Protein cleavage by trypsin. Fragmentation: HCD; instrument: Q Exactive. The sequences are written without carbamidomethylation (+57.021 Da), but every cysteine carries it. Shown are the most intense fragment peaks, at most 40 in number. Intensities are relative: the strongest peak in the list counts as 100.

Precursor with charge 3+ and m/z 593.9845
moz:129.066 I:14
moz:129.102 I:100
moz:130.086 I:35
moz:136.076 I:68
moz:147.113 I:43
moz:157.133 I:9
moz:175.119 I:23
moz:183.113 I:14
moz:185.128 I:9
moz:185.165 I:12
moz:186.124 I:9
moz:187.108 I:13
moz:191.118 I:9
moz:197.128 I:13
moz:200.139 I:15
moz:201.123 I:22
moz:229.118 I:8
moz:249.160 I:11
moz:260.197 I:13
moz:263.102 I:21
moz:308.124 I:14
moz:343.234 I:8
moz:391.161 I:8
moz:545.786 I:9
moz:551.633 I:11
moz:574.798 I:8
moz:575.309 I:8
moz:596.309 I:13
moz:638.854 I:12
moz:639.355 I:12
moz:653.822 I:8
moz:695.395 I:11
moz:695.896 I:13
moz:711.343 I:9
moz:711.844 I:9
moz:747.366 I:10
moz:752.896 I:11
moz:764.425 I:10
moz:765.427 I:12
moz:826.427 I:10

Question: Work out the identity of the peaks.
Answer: b2 129.07, y1-H2O 129.10, y1-NH3 130.09, y1 147.11, y2 260.20, b4 391.16, y10++ 638.85, y10++ isotope 639.36, y11++ 695.40, y11++ isotope 695.90, b12++ 711.34, b12++ isotope 711.84, b7 747.37

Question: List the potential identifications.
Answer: GAFDLKDQEFRNVLK
P(correct): 99%

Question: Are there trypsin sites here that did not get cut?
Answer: 2, namely after K6 and R11.

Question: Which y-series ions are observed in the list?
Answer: y1, y2, y10 and y11.